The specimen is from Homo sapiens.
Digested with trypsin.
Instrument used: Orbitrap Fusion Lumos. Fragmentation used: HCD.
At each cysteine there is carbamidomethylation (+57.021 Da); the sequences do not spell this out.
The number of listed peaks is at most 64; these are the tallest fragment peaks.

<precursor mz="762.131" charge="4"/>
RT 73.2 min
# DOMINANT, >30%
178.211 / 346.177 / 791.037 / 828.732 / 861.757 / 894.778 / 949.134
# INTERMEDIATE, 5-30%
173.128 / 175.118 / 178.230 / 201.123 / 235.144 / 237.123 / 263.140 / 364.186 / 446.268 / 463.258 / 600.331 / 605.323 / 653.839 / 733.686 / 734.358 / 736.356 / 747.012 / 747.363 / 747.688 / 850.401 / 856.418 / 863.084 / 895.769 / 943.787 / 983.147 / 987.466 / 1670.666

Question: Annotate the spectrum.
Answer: y1 (175.118); y4 (605.323); y5 (736.356); y6 (850.401); y7 (987.466); y17^3 (733.686); y19^3 (791.037); y20^3 (828.732); y21^3 (861.757); y22^3 (894.778); y23^3 (949.134); b2 (201.123); b3 (364.186); b4 (463.258); b23^3 (895.769); b3-H2O (346.177); a2 (173.128); int. YV-CO (235.144); int. YV (263.140)

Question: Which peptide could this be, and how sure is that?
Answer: {"VTYVVIGDGRDEEIAAK[GG]QHNMPFWR": "99%"}

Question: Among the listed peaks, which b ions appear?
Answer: b2, b3, b4 and b23.

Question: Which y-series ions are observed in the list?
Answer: y1, y4, y5, y6, y7, y17, y19, y20, y21, y22 and y23.

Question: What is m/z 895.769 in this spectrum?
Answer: m/z 895.769 = b23^3; the first 23 residues (VTYVVIGDGRDEEIAAKQHNMPF), charge 3+.

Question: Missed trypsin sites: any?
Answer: 1 found, after R10.